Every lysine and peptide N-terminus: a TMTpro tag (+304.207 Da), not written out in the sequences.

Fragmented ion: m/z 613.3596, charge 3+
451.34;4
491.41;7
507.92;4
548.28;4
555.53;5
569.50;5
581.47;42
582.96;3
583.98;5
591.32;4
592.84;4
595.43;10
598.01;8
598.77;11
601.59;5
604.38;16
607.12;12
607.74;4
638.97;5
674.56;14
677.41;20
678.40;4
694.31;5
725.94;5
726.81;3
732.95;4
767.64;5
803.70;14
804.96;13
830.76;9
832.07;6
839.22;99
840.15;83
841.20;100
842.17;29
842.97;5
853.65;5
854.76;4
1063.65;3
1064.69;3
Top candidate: WADKDYK (95%)
Elemental formula: C67[13C]21H135N13[15N]6O22
Calculated monoisotopic mass: 1837.0556 Da
Precursor mass error: +0.8 ppm
Share of listed intensity explained: 18%
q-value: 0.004
Organism: Drosophila melanogaster
Precursor neutral mass: 1837.057 Da
Fragment annotation: 451.34 (y1), 581.47 (y4++), 638.97 (y5++), 674.56 (y6++), 491.41 (b1), 677.41 (b3), 555.53 (b4++), 694.31 (b6++), 678.40 (b3 M+1)

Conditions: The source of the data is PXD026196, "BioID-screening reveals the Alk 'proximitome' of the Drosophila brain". Sample origin: Drosophila melanogaster. Experimental condition: material: larval brain; extract: streptavidin pull-down of biotinylated proteins. Digestion protease: trypsin. Instrument and fragmentation method: Orbitrap Fusion Lumos, CID. The fragment scans are low resolution (about ±0.5 m/z).